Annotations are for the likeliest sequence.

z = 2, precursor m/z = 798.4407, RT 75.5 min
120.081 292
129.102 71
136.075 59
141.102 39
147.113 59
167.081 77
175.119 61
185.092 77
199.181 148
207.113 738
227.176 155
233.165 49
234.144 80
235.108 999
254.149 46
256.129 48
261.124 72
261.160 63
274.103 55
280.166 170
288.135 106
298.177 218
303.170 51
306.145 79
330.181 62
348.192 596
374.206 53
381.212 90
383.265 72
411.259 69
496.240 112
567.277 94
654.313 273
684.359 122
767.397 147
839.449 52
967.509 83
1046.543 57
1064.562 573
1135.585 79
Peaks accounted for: 147.113 -> y1 | 234.144 -> y2 | 381.212 -> y3 | 496.240 -> y4 | 567.277 -> y5 | 654.313 -> y6 | 767.397 -> y7 | 967.509 -> y9 | 1064.562 -> y10 | 235.108 -> b2 | 348.192 -> b3 | 129.102 -> y1-H2O | 1046.543 -> y10-H2O | 330.181 -> b3-H2O | 207.113 -> a2 | 167.081 -> internal PS-H2O | 185.092 -> internal PS | 199.181 -> internal LL-CO | 227.176 -> internal LL | 233.165 -> internal FL-CO | 256.129 -> internal APS | 261.160 -> internal FL | 274.103 -> internal SAD | 280.166 -> internal PSL-H2O | 298.177 -> internal PSL | 411.259 -> internal PSLL | 120.081 -> immonium F
What it could be:
#1 SFLLAPSLLSADFSK	0.99
Mods: none
Elemental formula: C75H118N16O22
Cleavages seen: 11 of 14

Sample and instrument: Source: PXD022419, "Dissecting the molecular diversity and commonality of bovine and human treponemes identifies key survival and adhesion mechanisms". Conditions of this sample: material: cell pellet. Digestion of the proteins employed trypsin. What were the spectra measured on? Q Exactive.